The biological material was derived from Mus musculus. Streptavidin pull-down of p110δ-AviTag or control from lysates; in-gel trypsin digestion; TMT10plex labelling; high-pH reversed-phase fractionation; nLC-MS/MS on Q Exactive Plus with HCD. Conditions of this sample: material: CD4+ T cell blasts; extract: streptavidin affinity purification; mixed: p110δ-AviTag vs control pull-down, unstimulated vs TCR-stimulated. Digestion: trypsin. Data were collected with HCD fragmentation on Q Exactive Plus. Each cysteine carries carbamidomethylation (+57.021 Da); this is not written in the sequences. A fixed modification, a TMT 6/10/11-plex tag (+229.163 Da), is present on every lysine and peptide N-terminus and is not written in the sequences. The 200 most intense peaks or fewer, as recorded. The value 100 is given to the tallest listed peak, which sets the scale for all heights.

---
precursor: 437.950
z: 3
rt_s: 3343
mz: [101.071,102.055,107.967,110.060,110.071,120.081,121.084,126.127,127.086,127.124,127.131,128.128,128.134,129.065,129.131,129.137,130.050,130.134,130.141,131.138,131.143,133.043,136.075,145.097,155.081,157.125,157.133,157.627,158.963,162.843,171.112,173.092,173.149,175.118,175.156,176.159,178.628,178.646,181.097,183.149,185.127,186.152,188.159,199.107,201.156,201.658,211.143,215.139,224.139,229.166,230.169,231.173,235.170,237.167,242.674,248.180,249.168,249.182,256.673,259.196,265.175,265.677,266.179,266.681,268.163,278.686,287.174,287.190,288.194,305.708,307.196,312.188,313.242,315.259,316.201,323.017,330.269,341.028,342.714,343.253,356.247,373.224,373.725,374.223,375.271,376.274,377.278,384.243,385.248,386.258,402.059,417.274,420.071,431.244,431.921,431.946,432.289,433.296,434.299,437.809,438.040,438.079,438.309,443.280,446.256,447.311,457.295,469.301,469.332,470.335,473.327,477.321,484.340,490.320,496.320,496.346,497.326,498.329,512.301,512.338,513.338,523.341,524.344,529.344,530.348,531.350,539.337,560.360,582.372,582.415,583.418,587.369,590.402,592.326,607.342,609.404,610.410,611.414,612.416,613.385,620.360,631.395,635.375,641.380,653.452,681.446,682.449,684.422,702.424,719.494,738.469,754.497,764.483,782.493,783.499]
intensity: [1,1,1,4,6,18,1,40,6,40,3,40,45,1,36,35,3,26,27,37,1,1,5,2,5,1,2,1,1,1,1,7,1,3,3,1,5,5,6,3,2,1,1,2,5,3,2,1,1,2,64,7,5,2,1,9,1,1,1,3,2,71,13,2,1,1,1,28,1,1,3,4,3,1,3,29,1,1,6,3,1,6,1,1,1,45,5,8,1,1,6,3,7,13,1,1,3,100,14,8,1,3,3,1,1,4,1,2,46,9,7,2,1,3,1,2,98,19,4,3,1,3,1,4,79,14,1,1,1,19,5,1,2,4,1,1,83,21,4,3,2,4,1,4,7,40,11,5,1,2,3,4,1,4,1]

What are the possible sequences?
GPILATPGK, almost certain

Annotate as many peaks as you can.
reporter = 126.127; int. PG-CO = 127.086; reporter = 127.124; reporter = 127.131; reporter = 128.128; reporter = 128.134; reporter = 129.131; reporter = 129.137; reporter = 130.134; reporter = 130.141; reporter = 131.138; reporter = 131.143; int. AT-CO = 145.097; int. PG = 155.081; int. LA-CO = 157.133; int. TP-CO = 171.112; int. AT = 173.092; int. TP-H2O = 181.097; int. PI-CO = 183.149; int. LA = 185.127; int. TP = 199.107; int. PI = 211.143; cleaved tag = 230.169; cleaved tag isotope = 231.173; a1 = 259.196; y3(2+) = 265.677; y3(2+) isotope = 266.179; y3(2+) 2nd isotope = 266.681; b1 = 287.190; b1 isotope = 288.194; y4-H2O(2+) = 307.196; y4(2+) = 316.201; y5-H2O(2+) = 342.714; a2 = 356.247; y1 = 376.274; y1 isotope = 377.278; b2 = 384.243; b2 isotope = 385.248; p-H2O(3+) = 431.946; y2 = 433.296; y2 isotope = 434.299; a3 = 469.332; a3 isotope = 470.335; b3 = 497.326; b3 isotope = 498.329; y3-H2O = 512.338; y3-H2O isotope = 513.338; y3 = 530.348; y3 isotope = 531.350; a4 = 582.415; a4 isotope = 583.418; b4 = 610.410; b4 isotope = 611.414; b4 2nd isotope = 612.416; y4-H2O = 613.385; y4 = 631.395; a5 = 653.452; b5 = 681.446; b5 isotope = 682.449; y5-H2O = 684.422; a6 = 754.497; b6-H2O = 764.483; b6 = 782.493; b6 isotope = 783.499